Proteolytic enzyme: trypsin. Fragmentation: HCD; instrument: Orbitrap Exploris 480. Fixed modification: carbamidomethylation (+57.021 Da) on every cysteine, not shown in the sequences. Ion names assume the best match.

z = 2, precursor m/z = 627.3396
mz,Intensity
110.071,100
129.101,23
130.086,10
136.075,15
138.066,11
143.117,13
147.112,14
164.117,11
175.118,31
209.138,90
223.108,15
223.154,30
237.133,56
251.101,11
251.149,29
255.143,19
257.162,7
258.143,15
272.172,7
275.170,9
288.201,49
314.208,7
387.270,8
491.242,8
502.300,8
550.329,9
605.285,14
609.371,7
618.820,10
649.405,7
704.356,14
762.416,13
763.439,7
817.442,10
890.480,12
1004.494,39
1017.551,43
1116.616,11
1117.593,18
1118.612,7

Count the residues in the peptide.
Length: 11 residues.

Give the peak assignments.
147.112 is y1 | 275.170 is y2 | 491.242 is y4 | 605.285 is y5 | 704.356 is y6 | 817.442 is y7 | 1017.551 is y9 | 1116.616 is y10 | 237.133 is b2 | 550.329 is b5 | 649.405 is b6 | 763.439 is b7 | 129.101 is y1-H2O | 130.086 is y1-NH3 | 257.162 is y2-H2O | 258.143 is y2-NH3 | 209.138 is a2 | 618.820 is precursor-NH3(2+) | 314.208 is int SLL | 110.071 is immonium H

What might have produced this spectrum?
HVSLLVNSEQK, near certain, 99%

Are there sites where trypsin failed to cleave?
No, none.

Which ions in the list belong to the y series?
y1, y2, y4, y5, y6, y7, y9 and y10.

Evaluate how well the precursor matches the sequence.
With a calculated m/z of 627.3461, the error comes to -10.3 ppm.